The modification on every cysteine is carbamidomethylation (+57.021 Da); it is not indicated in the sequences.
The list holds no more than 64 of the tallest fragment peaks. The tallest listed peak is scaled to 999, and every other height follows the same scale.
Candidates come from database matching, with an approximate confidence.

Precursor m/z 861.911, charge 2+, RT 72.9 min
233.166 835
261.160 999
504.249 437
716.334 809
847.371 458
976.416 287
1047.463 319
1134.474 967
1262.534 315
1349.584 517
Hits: {"LFLSGASAEMPDSQNR": "99%"}
PTMs: none | Calculated mass: 1721.8043 Da | Explained intensity: 100% | Bonds covered: 9 of 15 | Measured neutral mass: 1721.807 Da | Order taken from the database: L1-F2, G5-A6, P11-D12, S13-R16
Peak assignments: 504.249 = y4 | 716.334 = y6 | 847.371 = y7 | 976.416 = y8 | 1047.463 = y9 | 1134.474 = y10 | 1262.534 = y12 | 1349.584 = y13 | 261.160 = b2 | 233.166 = a2

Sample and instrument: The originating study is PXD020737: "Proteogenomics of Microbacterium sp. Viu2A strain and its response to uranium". The sample derives from Microbacterium sp. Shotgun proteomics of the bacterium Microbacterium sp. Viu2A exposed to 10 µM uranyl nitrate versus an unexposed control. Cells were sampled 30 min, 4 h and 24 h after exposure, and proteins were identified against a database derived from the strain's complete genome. Digestion protease: trypsin. Run on Q Exactive HF.